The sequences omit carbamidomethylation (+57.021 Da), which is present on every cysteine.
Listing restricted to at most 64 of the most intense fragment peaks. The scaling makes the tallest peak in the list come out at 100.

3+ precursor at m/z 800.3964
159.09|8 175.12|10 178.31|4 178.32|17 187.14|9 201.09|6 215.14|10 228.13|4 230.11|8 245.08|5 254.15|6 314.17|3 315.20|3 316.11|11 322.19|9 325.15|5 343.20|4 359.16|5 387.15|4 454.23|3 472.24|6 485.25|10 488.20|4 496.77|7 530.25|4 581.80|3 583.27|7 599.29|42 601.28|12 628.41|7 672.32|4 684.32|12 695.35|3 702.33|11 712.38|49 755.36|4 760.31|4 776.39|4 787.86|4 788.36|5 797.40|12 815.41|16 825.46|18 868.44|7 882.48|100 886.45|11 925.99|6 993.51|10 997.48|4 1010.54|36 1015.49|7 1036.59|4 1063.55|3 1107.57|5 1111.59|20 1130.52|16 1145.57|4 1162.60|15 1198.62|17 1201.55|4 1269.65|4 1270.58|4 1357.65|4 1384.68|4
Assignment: LTGAEETLAEDASTQGLINYFR, very high, 99%
Formula: C104H163N27O38; Calculated monoisotopic mass: 2398.1652 Da; Precursor mass error: +0.9 ppm; Share of listed intensity explained: 81%; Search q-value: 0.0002; Precursor neutral mass: 2398.167 Da; Residues whose order the peaks leave open: L1-T2, G3-A4
Peak identities: y1 (175.12) | y2 (322.19) | y3 (485.25) | y4 (599.29) | y5 (712.38) | y6 (825.46) | y7 (882.48) | y8 (1010.54) | y9 (1111.59) | y10 (1198.62) | y11 (1269.65) | y12 (1384.68) | b2 (215.14) | b4 (343.20) | b5 (472.24) | b6 (601.28) | b7 (702.33) | b8 (815.41) | b9 (886.45) | b10 (1015.49) | b11 (1130.52) | b12 (1201.55) | y5-NH3 (695.35) | y8-NH3 (993.51) | b3-H2O (254.15) | b5-H2O (454.23) | b6-H2O (583.27) | b7-H2O (684.32) | b8-H2O (797.40) | b9-H2O (868.44) | b10-H2O (997.48) | b13-H2O (1270.58) | a2 (187.14) | a4 (315.20) | internal-AE (201.09) | internal-IN (228.13) | internal-TQ (230.11) | internal-ED (245.08) | internal-LAE (314.17) | internal-AED (316.11) | internal-TGAE (359.16) | internal-GAEE (387.15)

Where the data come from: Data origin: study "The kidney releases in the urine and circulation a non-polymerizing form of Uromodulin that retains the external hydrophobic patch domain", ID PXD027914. Recorded for this sample: organism: Homo sapiens; method: Orbitrap Fusion Lumos, trypsin digest, EThcD. For digestion, trypsin was used. Precursors were fragmented using HCD.